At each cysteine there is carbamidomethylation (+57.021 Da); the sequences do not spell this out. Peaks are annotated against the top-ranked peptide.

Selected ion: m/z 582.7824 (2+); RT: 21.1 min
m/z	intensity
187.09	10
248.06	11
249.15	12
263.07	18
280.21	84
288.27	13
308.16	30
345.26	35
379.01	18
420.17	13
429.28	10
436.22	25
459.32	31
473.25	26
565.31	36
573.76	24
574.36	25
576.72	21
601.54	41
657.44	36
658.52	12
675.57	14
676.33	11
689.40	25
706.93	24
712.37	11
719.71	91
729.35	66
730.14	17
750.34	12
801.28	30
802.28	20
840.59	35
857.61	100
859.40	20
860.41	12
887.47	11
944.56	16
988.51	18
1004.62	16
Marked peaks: y2 +LR (288.27), y3 +G (345.26), y4 +Q (473.25), y5 +Q (601.54), y6 +Q (729.35), y7 +Q (857.61), y7 2+ (429.28), y8 +F (1004.62), b2 +CF (308.16), b3 +Q (436.22), y6-NH3 (712.37), b7-H2O (859.40), a2 (280.21), parent-H2O 2+ (573.76)
Peptide: CFQQQQGLR
Est. probability: 0.99
Competing matches: none
Modified residues: only the fixed ones; Monoisotopic mass: 1163.5506 Da; Matched intensity: 46%; Backbone bonds with an ion: 7 of 8; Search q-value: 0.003; Protein: Phosphoribosylformylglycinamidine synthase (Pfas, Q5SUR0); Residues: 294-302; Protein's organism: Mus musculus; Precursor neutral mass: 1163.550 Da

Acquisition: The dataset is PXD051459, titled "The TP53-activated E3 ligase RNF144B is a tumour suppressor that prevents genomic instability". organism=Mus musculus. The sample: material: oncogene-expressing (E1A, HRas G12V) mouse embryonic fibroblasts; genotype: control shRNA (Renilla); medium: DMEM with 10% FBS. The peptides come from proteins digested with trypsin. The mass spectrometer used was Orbitrap Eclipse, with HCD as the fragmentation method. Fragment m/z values are accurate only to about 0.5.